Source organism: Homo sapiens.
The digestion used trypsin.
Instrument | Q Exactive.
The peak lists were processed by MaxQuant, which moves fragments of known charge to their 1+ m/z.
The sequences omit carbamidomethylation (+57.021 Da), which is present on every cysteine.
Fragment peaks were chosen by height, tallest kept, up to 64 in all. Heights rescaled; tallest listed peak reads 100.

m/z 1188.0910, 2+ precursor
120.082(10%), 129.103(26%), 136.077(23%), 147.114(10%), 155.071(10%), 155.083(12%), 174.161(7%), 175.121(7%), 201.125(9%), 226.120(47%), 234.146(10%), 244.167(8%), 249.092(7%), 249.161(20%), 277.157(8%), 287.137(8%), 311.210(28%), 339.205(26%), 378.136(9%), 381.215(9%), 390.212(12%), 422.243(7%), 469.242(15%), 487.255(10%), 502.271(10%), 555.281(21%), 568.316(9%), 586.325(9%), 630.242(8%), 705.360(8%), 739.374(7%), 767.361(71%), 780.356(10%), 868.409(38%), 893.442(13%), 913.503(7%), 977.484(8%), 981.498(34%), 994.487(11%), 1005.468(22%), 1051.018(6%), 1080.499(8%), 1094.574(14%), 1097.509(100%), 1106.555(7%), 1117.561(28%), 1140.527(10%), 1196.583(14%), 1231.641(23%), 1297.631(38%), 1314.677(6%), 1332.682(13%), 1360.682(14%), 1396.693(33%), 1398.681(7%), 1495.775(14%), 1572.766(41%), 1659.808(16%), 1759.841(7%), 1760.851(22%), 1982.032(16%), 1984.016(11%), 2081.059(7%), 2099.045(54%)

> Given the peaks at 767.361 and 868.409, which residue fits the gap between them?
The spacing of 101.048 matches threonine (T), whose residue mass is 101.048.

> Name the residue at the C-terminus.
Residue: lysine (K).

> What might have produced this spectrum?
1. YLPGAITSPDEHILTPDSSFSK - 0.99

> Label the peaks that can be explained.
m/z 120.082: Imm-F
m/z 129.103: y1-H2O
m/z 136.077: Imm-Y
m/z 147.114: y1
m/z 155.083: int PG
m/z 226.120: int PGA
m/z 234.146: y2
m/z 249.161: a2
m/z 277.157: b2
m/z 339.205: int LPGA
m/z 381.215: y3
m/z 502.271: b5
m/z 555.281: y5
m/z 705.360: int PDEHIL
m/z 767.361: y7
m/z 868.409: y8
m/z 981.498: y9
m/z 1094.574: y10
m/z 1106.555: y21^2
m/z 1231.641: y11
m/z 1360.682: y12
m/z 1572.766: y14
m/z 1659.808: y15
m/z 1760.851: y16
m/z 2081.059: y20-H2O
m/z 2099.045: y20

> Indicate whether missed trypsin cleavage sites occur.
Zero.

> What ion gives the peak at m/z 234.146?
The signal at m/z 234.146 corresponds to y2, namely the last 2 residues (SK), charge 1+.